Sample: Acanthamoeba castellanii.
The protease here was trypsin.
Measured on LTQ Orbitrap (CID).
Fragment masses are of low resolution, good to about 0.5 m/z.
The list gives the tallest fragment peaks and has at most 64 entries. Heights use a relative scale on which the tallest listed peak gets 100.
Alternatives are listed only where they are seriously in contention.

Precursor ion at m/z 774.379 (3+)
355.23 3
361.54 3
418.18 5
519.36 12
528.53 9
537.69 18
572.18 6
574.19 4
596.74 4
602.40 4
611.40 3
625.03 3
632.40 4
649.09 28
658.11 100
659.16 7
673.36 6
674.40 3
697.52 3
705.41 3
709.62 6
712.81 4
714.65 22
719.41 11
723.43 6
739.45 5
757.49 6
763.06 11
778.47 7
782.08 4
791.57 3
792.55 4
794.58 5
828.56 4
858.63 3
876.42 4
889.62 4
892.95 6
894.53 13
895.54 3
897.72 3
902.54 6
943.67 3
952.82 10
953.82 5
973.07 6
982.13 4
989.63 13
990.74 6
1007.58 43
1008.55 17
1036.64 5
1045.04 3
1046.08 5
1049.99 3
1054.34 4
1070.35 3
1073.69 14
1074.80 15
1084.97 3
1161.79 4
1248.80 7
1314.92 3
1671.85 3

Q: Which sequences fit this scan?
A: LTWGSEGYLPGSPGEASLTGWR [0.99]

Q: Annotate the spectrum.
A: {"y3 +GWR": 418.18, "y4 +T": 519.36, "y5 +L": 632.40, "y6 +S": 719.41, "y10": 1073.69, "y10²⁺": 537.69, "y13²⁺ +PGS": 658.11, "y14²⁺ +L": 714.65, "y20²⁺": 1054.34, "b8": 894.53, "b9 +L": 1007.58, "b11 +PG": 1161.79, "b12 +S": 1248.80, "b12²⁺": 625.03, "b13²⁺ +P": 673.36, "b19²⁺": 952.82, "y13-H2O²⁺": 649.09, "y14-H2O²⁺": 705.41, "y20-H2O²⁺": 1045.04, "b8-H2O": 876.42, "b9-H2O": 989.63, "b15-H2O²⁺": 757.49, "b17-H2O": 1671.85, "b19-H2O²⁺": 943.67, "b8 isotope": 895.54, "b9-H2O isotope": 990.74, "b9 isotope": 1008.55}

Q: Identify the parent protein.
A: Uncharacterized protein (ACA1_314550, L8HGF5), residues 37 to 58 (other genes whose proteins hold it: 1).